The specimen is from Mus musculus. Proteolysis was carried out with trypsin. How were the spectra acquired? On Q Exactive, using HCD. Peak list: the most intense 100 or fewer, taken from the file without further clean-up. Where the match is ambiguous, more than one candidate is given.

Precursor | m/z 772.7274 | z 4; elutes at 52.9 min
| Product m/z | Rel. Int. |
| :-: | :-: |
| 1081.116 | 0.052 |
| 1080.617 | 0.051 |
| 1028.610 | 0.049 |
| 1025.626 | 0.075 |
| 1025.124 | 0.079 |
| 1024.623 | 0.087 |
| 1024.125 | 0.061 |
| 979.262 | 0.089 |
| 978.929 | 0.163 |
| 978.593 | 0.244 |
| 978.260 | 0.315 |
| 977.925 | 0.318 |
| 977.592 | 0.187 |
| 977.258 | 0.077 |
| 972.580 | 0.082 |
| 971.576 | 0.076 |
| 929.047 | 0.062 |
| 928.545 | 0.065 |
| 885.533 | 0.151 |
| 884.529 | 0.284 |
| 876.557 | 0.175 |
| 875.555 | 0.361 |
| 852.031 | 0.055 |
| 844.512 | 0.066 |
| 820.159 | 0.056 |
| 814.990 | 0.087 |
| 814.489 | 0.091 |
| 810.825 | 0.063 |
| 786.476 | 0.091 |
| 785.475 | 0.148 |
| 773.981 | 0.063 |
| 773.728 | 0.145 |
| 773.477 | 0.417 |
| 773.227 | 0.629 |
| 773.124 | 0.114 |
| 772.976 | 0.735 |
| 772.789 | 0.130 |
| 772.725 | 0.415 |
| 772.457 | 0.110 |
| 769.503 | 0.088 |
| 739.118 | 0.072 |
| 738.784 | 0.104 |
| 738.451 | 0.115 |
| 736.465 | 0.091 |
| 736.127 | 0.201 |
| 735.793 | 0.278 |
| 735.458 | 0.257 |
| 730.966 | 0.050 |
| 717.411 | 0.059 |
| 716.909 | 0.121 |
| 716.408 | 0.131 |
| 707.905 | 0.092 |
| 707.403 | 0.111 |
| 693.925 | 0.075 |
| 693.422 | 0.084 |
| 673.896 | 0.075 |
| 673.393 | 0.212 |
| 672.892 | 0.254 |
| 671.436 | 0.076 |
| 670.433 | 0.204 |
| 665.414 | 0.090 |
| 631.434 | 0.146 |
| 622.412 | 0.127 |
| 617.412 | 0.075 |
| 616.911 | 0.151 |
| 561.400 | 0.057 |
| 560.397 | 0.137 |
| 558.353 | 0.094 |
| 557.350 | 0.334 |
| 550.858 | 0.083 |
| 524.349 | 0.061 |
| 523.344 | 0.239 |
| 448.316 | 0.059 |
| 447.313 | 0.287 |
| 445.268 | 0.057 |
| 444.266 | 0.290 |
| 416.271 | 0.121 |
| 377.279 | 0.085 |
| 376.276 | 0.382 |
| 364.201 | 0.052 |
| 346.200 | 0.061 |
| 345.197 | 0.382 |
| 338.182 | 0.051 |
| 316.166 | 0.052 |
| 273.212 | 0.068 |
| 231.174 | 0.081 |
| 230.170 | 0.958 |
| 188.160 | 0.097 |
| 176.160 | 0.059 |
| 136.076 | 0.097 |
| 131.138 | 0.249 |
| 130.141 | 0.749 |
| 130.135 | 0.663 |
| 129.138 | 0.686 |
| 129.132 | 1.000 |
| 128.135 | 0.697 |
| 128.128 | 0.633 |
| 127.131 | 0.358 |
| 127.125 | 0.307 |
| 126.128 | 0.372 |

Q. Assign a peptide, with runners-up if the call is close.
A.
#1 (tmt)-DVIIVDSGK(tmt)IEVEK(tmt)PFAIAK(tmt)	near certain, 99%

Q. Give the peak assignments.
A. reporter = 126.128, reporter = 127.125, reporter = 127.131, reporter = 128.128, reporter = 128.135, reporter = 129.132, reporter = 129.138, reporter = 130.135, reporter = 130.141, reporter = 131.138, cleaved tag = 230.170, cleaved tag 13C = 231.174, PFA internal = 316.166, b1 = 345.197, b1 13C = 346.200, y1 = 376.276, y1 13C = 377.279, a2 = 416.271, b2 = 444.266, b2 13C = 445.268, y2 = 447.313, y2 13C = 448.316, b3 = 557.350, b3 13C = 558.353, y3 = 560.397, y3 13C = 561.400, y7++ = 616.911, y7++ 13C = 617.412, y4 = 631.434, b4 = 670.433, b4 13C = 671.436, b9++ = 693.422, b9++ 13C = 693.925, y9++ = 730.966, y14+++ = 735.458, y14+++ 13C = 735.793, y14+++ 13C2 = 736.127, y14+++ 13C3 = 736.465, b14+++ = 738.451, b14+++ 13C = 738.784, b14+++ 13C2 = 739.118, b5 = 769.503, precursor++++ = 772.725, precursor++++ 13C = 772.976, precursor++++ 13C2 = 773.227, precursor++++ 13C3 = 773.477, b11++ = 814.489, b11++ 13C = 814.990, y11++ = 852.031, y6 = 875.555, y6 13C = 876.557, b6 = 884.529, b6 13C = 885.533, b13++ = 928.545, b13++ 13C = 929.047

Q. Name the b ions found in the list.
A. b1, b2, b3, b4, b5, b6, b9, b11, b13 and b14.